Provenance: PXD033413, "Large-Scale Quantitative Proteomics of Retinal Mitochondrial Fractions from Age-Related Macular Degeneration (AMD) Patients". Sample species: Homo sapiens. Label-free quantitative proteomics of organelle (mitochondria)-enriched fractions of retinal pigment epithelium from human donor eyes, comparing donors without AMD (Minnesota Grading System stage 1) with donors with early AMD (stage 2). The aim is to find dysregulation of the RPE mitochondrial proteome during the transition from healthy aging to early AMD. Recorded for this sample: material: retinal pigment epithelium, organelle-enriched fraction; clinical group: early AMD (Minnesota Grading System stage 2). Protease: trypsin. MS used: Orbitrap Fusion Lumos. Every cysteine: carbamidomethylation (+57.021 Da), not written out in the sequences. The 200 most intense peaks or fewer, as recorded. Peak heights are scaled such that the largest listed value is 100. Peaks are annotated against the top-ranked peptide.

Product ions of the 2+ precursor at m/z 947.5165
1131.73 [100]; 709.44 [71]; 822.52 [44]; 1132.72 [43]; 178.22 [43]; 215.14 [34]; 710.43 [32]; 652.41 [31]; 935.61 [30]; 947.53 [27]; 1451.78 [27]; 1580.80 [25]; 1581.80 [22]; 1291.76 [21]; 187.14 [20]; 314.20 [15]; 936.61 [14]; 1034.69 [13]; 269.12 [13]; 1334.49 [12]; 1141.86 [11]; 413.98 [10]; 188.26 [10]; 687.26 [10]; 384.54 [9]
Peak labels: y6 (652.41) | y7 (709.44) | y8 (822.52) | y9 (935.61) | y10 (1034.69) | y11 (1131.73) | y12 (1291.76) | y13 (1451.78) | y14 (1580.80) | b2 (215.14) | b3 (314.20) | a2 (187.14) | y7 iso1 (710.43) | y9 iso1 (936.61) | y14 iso1 (1581.80)
Best match: TIVECCPVLLGPPLLGR - firm
Modifications: only the fixed ones | Theoretical neutral mass: 1893.0216 Da | Precursor mass error: -1.7 ppm | Explained intensity: 72% | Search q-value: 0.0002 | Measured neutral mass: 1893.018 Da | Cleavage: one end was not made by the enzyme | Residues the ladder does not order: T1-I2, P12-R17